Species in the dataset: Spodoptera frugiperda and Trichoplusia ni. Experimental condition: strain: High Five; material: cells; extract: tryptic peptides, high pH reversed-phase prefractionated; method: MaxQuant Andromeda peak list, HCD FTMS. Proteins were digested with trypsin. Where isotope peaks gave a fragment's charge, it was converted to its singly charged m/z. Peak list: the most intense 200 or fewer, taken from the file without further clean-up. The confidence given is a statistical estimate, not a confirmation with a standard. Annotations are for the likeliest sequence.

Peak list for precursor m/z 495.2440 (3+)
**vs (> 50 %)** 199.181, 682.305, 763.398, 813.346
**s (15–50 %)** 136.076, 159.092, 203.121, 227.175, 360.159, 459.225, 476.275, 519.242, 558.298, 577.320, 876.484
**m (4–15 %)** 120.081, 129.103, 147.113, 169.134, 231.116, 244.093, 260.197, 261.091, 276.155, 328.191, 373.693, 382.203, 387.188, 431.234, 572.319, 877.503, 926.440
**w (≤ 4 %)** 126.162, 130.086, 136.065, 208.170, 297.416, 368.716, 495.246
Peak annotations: 147.113 y1, 276.155 y2, 519.242 y4, 682.305 y5, 813.346 y6, 926.440 y7, 231.116 b2, 360.159 b3, 459.225 b4, 558.298 b5, 129.103 y1-18, 130.086 y1-17, 387.188 y3-17, 203.121 a2, 431.234 a4, 495.246 precursor(3+), 244.093 internal DQ, 261.091 internal ME, 136.076 imm Y
Hits:
#1 VMEVVIMYDQEK: firm, 99%
Bond coverage: 9 of 11
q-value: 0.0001
Precursor neutral mass: 1482.710 Da